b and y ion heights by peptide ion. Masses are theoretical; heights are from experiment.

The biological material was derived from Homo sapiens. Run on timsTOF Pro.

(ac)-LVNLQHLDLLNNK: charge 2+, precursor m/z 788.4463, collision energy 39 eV
255.17 | 553 b2
261.16 | 1000 y2
369.21 | 382 b3
375.20 | 561 y3
482.30 | 439 b4
488.28 | 398 y4
601.37 | 504 y5
610.36 | 463 b5
716.39 | 675 y6
829.48 | 463 y7
860.50 | 195 b7
966.54 | 593 y8
975.53 | 992 b8
1088.61 | 463 b9
1094.60 | 708 y9
1201.69 | 415 b10
1315.74 | 187 b11

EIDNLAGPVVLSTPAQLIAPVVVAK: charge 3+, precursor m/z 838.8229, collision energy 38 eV
317.22 | 284 y3
342.23 | 284 y7++
416.29 | 197 y4
472.20 | 221 b4
515.36 | 149 y5
519.34 | 438 y10++
585.29 | 370 b5
603.38 | 678 y12++
612.41 | 735 y6
653.91 | 269 y13++
656.32 | 438 b6
683.45 | 640 y7
713.35 | 163 b7
796.53 | 1000 y8
810.40 | 130 b8
909.47 | 106 b9
909.61 | 572 y9
930.07 | 303 y19++
965.59 | 250 y20++
1008.54 | 130 b10
1037.67 | 62 y10
1108.71 | 101 y11
1121.62 | 216 b11
1205.76 | 221 y12

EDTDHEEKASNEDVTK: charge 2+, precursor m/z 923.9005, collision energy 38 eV
598.21 | 896 b5
727.25 | 1000 b6
1055.43 | 793 b9
1120.55 | 845 y10
1385.55 | 379 b12

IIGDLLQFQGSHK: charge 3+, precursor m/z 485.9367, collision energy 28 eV
227.18 | 90 b2
284.17 | 585 y2
284.20 | 351 b3
352.18 | 279 y6++
371.20 | 423 y3
399.22 | 775 b4
416.21 | 567 y7++
428.23 | 811 y4
512.31 | 487 b5
529.29 | 532 y9++
556.28 | 595 y5
615.32 | 766 y11++
625.39 | 928 b6
671.86 | 622 y12++
703.35 | 1000 y6
753.45 | 450 b7
831.41 | 622 y7
944.49 | 414 y8
1057.58 | 261 y9
1229.63 | 189 y11

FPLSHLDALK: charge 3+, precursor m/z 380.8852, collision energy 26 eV
260.20 | 512 y2
331.23 | 732 y3
348.71 | 791 y6++
392.22 | 1000 y7++
445.24 | 314 b4
446.26 | 512 y4
559.34 | 988 y5
582.30 | 500 b5
696.40 | 814 y6
783.44 | 442 y7
896.52 | 349 y8

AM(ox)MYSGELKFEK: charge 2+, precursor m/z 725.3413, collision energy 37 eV
219.08 | 935 b2
276.16 | 753 y2
350.12 | 520 b3
423.22 | 1000 y3
513.18 | 520 b4
551.32 | 442 y4
600.22 | 338 b5
664.40 | 338 y5
786.28 | 883 b7
850.47 | 753 y7
937.50 | 935 y8
1100.56 | 351 y9
1231.60 | 455 y10
1303.57 | 688 b11

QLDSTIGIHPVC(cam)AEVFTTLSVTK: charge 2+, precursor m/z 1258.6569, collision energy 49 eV
248.16 | 965 y2
434.26 | 1000 y4
545.26 | 552 b5
658.34 | 529 b6
749.44 | 287 y7
828.45 | 241 b8
965.51 | 345 b9
1551.81 | 517 y14

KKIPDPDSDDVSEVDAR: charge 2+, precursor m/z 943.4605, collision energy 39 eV
246.16 | 474 y2
370.28 | 897 b3
460.25 | 282 y4
582.36 | 1000 b5
589.29 | 539 y5
676.33 | 705 y6
794.44 | 692 b7
890.42 | 756 y8
996.50 | 154 b9
1304.56 | 282 y12
1516.64 | 449 y14

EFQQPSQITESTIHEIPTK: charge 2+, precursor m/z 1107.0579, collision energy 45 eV
345.21 | 656 y3
405.18 | 311 b3
458.30 | 733 y4
533.24 | 722 b4
587.34 | 1000 y5
724.40 | 278 y6
845.38 | 544 b7
958.46 | 122 b8
1059.51 | 389 b9
1154.61 | 311 y10
1255.65 | 111 y11
1368.74 | 256 y12

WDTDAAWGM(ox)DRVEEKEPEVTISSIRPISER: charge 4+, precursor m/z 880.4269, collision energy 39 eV
302.11 | 480 b2
518.19 | 110 b4
589.23 | 1000 b5
601.33 | 230 y5
660.26 | 500 b6
661.27 | 490 b11++
679.39 | 580 y12++
710.80 | 500 b12++
792.44 | 720 y14++
846.34 | 480 b7
856.96 | 930 y15++
903.36 | 470 b8
968.41 | 700 b16++
1050.40 | 210 b9
1177.64 | 370 y20++

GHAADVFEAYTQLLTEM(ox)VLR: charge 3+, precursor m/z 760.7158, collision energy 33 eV
266.12 | 261 b3
288.20 | 457 y2
332.18 | 696 y5++
382.70 | 884 y6++
387.27 | 341 y3
414.19 | 1000 b8++
439.24 | 384 y7++
449.71 | 638 b9++
452.19 | 486 b5
495.79 | 536 y8++
531.24 | 507 b10++
534.31 | 427 y4
551.26 | 377 b6
559.82 | 420 y9++
581.76 | 580 b11++
610.34 | 319 y10++
645.79 | 558 b12++
663.35 | 645 y5
691.87 | 413 y11++
698.33 | 435 b7
702.33 | 435 b13++
758.88 | 326 b14++
764.40 | 522 y6
827.37 | 391 b8
877.48 | 427 y7
898.41 | 384 b9
990.57 | 362 y8
1061.47 | 80 b10
1118.62 | 326 y9
1162.52 | 210 b11
1290.57 | 384 b12